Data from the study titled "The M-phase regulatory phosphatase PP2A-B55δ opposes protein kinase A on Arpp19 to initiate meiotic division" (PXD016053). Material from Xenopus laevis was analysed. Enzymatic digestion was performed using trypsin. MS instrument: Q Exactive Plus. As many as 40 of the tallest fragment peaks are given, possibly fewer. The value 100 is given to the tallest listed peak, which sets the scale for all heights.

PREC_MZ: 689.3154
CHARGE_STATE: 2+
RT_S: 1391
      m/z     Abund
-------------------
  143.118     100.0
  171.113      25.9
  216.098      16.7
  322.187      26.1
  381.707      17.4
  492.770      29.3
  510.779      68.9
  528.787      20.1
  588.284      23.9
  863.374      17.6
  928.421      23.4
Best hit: GISQEQM(+15.99)HEFR (prob. 90%)
Formula: C57H88N18O20S | Share of listed intensity explained: 57% | Bonds covered: 4 of 10 | Measured neutral mass: 1376.616 Da
Ions assigned:
a_2: 143.12
b_2: 171.11
int(SQ): 216.10
y_2: 322.19
y_4: 588.28
y_6: 863.37